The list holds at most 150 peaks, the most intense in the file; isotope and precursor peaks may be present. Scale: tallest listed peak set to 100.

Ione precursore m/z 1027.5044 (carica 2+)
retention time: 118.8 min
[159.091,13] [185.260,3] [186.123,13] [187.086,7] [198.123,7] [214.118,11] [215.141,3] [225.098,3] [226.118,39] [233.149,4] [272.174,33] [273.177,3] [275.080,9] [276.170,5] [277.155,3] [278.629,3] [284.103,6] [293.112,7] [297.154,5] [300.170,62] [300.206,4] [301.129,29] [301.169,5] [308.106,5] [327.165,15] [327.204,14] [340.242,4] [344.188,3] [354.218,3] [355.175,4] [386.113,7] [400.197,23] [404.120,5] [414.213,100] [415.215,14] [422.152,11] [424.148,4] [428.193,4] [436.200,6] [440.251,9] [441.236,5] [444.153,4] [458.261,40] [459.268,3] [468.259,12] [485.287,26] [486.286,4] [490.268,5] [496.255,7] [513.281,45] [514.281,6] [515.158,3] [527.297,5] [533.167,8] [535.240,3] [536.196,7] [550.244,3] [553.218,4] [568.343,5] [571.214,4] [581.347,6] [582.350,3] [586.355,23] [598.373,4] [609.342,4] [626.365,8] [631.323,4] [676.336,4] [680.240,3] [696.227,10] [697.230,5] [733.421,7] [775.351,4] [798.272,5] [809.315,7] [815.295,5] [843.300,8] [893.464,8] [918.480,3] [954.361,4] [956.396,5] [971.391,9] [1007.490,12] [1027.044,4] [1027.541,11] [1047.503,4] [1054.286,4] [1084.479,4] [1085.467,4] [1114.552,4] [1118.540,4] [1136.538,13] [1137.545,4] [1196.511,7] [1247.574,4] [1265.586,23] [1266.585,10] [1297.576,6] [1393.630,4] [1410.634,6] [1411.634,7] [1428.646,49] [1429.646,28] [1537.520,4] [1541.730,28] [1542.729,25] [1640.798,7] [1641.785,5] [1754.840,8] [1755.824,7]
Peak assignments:
y(2)+ +TI	233.149
y(4)+ +PQ	458.261
y(5)+ +K	586.355
y(6)+ +F	733.421
y(8)+ +NC[Carbamidomethyl]	1007.490
y(9)+ +E	1136.538
y(10)+ +E	1265.586
y(11)+ +Y	1428.646
y(12)+ +I	1541.730
y(13)+ +V	1640.798
y(14)+ +N	1754.840
b(2)+ +IW	300.170
b(3)+ +N	414.213
b(4)+ +V	513.281
b(5)+ +I	626.365
y(2)-H2O+	215.141
y(4)-H2O+	440.251
y(4)-NH3+	441.236
y(5)-H2O+	568.343
y(10)-H2O+	1247.574
y(11)-H2O+	1410.634
b(4)-NH3+	496.255
b(5)-NH3+	609.342
a(2)+	272.174
a(4)+	485.287
a(5)+	598.373
internal NV-CO	186.123
internal PQ-CO	198.123
internal NV	214.118
internal PQ	226.118
internal NC[Carbamidomethyl]	275.080
internal FK	276.170
internal IY	277.155
internal YE	293.112
internal WN	301.129
internal C[Carbamidomethyl]F	308.106
internal PQT	327.165
internal NVI	327.204
internal ENC[Carbamidomethyl]-H2O	386.113
internal WNV	400.197
internal ENC[Carbamidomethyl]	404.120
internal NC[Carbamidomethyl]F	422.152
internal C[Carbamidomethyl]FK	436.200
internal NVIY	490.268
internal EENC[Carbamidomethyl]	533.167
internal IYEE	535.240
internal YEEN	536.196
internal NC[Carbamidomethyl]FK	550.244
W immonium	159.091
a(2)+ iso1	273.177
b(3)+ iso1	415.215
y(4)+ iso1	459.268
a(4)+ iso1	486.286
b(4)+ iso1	514.281
y(9)+ iso1	1137.545
y(10)+ iso1	1266.585
y(11)-H2O+ iso1	1411.634
y(11)+ iso1	1429.646
y(12)+ iso1	1542.729
Suggested sequence: IWNVIYEENC[Carbamidomethyl]FKPQTI
Match confidence: 0.99
Alternative assignments: -
Calculated mass: 2052.9979 Da | Precursor error: -1.8 ppm | Bonds covered: 11 of 15 | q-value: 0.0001 | Protein: ERO1-like protein alpha (ERO1A, Q96HE7) | Protein positions: 199-214 | Order not shown by the fragments: I1-W2, N9-C10, P13-Q14, T15-I16

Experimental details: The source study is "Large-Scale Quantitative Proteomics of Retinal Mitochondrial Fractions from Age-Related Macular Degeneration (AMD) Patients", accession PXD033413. The sample was prepared from Homo sapiens. Sample conditions: material: retinal pigment epithelium, organelle-enriched fraction; clinical group: early AMD (Minnesota Grading System stage 2). Digestion: trypsin. Run on Orbitrap Fusion Lumos.